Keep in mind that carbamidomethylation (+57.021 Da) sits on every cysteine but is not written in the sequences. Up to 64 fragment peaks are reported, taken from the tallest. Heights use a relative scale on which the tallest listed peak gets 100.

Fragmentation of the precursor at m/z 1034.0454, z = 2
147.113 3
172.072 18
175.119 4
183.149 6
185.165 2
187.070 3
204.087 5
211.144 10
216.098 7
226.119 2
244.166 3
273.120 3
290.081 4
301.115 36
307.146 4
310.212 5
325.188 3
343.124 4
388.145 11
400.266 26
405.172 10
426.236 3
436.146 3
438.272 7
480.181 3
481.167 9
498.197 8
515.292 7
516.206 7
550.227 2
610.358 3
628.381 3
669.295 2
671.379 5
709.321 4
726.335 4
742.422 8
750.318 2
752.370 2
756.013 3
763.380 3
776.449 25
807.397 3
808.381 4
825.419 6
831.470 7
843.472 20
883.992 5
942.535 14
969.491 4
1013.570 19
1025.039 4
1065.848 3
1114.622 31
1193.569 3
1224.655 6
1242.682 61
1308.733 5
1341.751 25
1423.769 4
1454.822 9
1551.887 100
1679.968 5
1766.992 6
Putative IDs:
* NGESQPLVQTAVTNIDRPK	99%
Modified residues: none
Chemical formula: C87H147N27O31
Calculated mass: 2066.0756 Da
Error: +0.3 ppm
Matched intensity: 87%
Bonds covered: 17 of 18
Observed mass: 2066.076 Da
Order not fixed by the main ion series: N1-G2
Labelled peaks: 147.11 y1; 172.07 b2; 183.15 int PL-CO; 187.07 int GE; 211.14 int PL; 216.10 int SQ; 226.12 int QP; 244.17 y2; 273.12 a3; 301.12 b3; 310.21 int PLV; 388.15 b4; 400.27 y3; 426.24 int SQPL; 438.27 int QPLV; 498.20 b5-H2O; 515.29 y4; 516.21 b5; 610.36 y5-H2O; 628.38 y5; 671.38 y12²⁺; 709.32 b7-NH3; 726.34 b7; 742.42 y6; 776.45 y14²⁺; 807.40 b8-H2O; 808.38 b8-NH3; 825.42 b8; 831.47 y15-H2O²⁺; 843.47 y7; 883.99 y16²⁺; 942.54 y8; 1013.57 y9; 1025.04 prec-H2O²⁺; 1114.62 y10; 1224.66 y11-H2O; 1242.68 y11; 1341.75 y12; 1454.82 y13; 1551.89 y14; 1679.97 y15; 1766.99 y16

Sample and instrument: Sampled organism(s): Canis lupus familiaris. Recorded for this sample: strain: adipose-derived mesenchymal stem cells; material: secretome (conditioned culture medium); health: healthy donor; medium: serum-free DMEM low glucose, 48 h; extract: TCA/deoxycholate protein precipitation, trypsin digest. The peptides result from digestion with trypsin. The measurements were made on Q Exactive Plus.